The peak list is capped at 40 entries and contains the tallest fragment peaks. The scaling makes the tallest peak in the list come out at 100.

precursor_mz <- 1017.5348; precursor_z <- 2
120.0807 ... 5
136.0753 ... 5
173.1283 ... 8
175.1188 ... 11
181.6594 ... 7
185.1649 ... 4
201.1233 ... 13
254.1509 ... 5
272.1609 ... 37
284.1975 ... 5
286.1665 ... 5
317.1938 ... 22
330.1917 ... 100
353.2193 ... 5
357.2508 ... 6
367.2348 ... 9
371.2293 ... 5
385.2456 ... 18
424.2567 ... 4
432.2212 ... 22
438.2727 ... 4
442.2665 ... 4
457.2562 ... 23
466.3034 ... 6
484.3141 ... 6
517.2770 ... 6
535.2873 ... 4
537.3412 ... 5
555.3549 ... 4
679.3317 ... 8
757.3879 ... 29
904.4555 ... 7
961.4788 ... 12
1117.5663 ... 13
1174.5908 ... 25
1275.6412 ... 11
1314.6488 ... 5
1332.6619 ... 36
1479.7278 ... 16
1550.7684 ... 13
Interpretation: SLALVAFGTGVGGFPLDDAAR [confident]
PTMs: none; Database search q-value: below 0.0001; Protein match: Uncharacterized protein Rv1899c (Rv1899c, P9WK29); Location: 296-316; Organism: Mycobacterium tuberculosis; Observed mass: 2033.055 Da
Identified fragments:
120.0807 ... 5 <imm F>
136.0753 ... 5 <?>
173.1283 ... 8 <a2>
175.1188 ... 11 <y1>
181.6594 ... 7 <?>
185.1649 ... 4 <?>
201.1233 ... 13 <b2>
254.1509 ... 5 <b3-H2O>
272.1609 ... 37 <b3>
284.1975 ... 5 <internal ALV>
286.1665 ... 5 <?>
317.1938 ... 22 <y3>
330.1917 ... 100 <?>
353.2193 ... 5 <?>
357.2508 ... 6 <a4>
367.2348 ... 9 <b4-H2O>
371.2293 ... 5 <?>
385.2456 ... 18 <b4>
424.2567 ... 4 <?>
432.2212 ... 22 <y4>
438.2727 ... 4 <?>
442.2665 ... 4 <?>
457.2562 ... 23 <?>
466.3034 ... 6 <b5-H2O>
484.3141 ... 6 <b5>
517.2770 ... 6 <?>
535.2873 ... 4 <?>
537.3412 ... 5 <b6-H2O>
555.3549 ... 4 <b6>
679.3317 ... 8 <?>
757.3879 ... 29 <y7>
904.4555 ... 7 <y8>
961.4788 ... 12 <y9>
1117.5663 ... 13 <y11>
1174.5908 ... 25 <y12>
1275.6412 ... 11 <y13>
1314.6488 ... 5 <y14-H2O>
1332.6619 ... 36 <y14>
1479.7278 ... 16 <y15>
1550.7684 ... 13 <y16>

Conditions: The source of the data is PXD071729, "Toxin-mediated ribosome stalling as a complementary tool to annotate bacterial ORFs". The analysed material came from Mycobacterium tuberculosis H37Rv. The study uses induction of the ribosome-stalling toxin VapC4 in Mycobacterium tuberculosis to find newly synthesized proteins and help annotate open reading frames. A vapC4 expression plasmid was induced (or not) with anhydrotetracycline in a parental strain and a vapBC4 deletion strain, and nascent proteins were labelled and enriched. The protease used was trypsin. These spectra were measured on Orbitrap Eclipse.